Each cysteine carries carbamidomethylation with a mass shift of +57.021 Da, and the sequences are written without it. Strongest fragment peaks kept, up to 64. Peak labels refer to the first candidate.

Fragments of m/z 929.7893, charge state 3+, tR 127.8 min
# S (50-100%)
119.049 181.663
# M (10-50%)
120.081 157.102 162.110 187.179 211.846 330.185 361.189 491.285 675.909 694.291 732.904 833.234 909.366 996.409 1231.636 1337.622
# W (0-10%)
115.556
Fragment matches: 361.189 y3 +EGR, 694.291 y6 +M(+15.99)AD, 909.366 y8 +SQ, 996.409 y9 +S, 1337.622 y12 +VEL, 330.185 b3-H2O, 120.081 F immonium
Call: ISFIAATNYALDAVVELSSQM(+15.99)ADEGR
Probability: 0.60
Competing matches: other - 0.40

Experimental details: This sample is of Mycobacterium tuberculosis H37Rv origin. The protease here was trypsin. Spectrometer: Orbitrap Eclipse.